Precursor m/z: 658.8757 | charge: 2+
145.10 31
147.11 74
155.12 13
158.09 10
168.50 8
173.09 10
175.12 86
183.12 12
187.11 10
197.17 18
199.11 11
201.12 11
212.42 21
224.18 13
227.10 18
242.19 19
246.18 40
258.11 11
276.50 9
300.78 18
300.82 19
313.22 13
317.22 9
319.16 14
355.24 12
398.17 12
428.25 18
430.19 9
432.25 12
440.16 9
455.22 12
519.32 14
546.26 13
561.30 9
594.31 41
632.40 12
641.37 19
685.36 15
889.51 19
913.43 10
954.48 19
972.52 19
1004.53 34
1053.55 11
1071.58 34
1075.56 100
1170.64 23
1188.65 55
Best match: KLADEQLSSVVK (confidence 99%)
Formula: C57H101N15O20; Theoretical neutral mass: 1315.7347 Da; Precursor mass error: +1.6 ppm; Explained intensity: 54%; Backbone bonds with an ion: 8 of 11; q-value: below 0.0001; Precursor neutral mass: 1315.737 Da; Order not fixed by the main ion series: E5-Q6, S8-V10
Assigned peaks:
145.10 31 n/a
147.11 74 y(1)
155.12 13 n/a
158.09 10 n/a
168.50 8 n/a
173.09 10 n/a
175.12 86 n/a
183.12 12 internal LS-H2O
187.11 10 internal SV
197.17 18 n/a
199.11 11 n/a
201.12 11 internal LS
212.42 21 n/a
224.18 13 b(2)-H2O
227.10 18 n/a
242.19 19 b(2)
246.18 40 y(2)
258.11 11 internal EQ
276.50 9 n/a
300.78 18 n/a
300.82 19 n/a
313.22 13 b(3)
317.22 9 n/a
319.16 14 n/a
355.24 12 n/a
398.17 12 n/a
428.25 18 b(4)
430.19 9 n/a
432.25 12 n/a
440.16 9 n/a
455.22 12 n/a
519.32 14 y(5)
546.26 13 n/a
561.30 9 n/a
594.31 41 n/a
632.40 12 y(6)
641.37 19 n/a
685.36 15 b(6)
889.51 19 y(8)
913.43 10 n/a
954.48 19 b(9)-H2O
972.52 19 n/a
1004.53 34 y(9)
1053.55 11 b(10)-H2O
1071.58 34 b(10)
1075.56 100 y(10)
1170.64 23 b(11)
1188.65 55 y(11)

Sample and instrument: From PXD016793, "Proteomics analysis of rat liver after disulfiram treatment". Material from Rattus norvegicus was analysed. Sample details: strain: Sprague-Dawley; material: liver; treatment: none (standard diet alone); dose: 0 mg/kg body weight; medium: standard diet; time: 12 weeks. Digestion of the proteins employed trypsin. Instrument and fragmentation method: Q Exactive, HCD.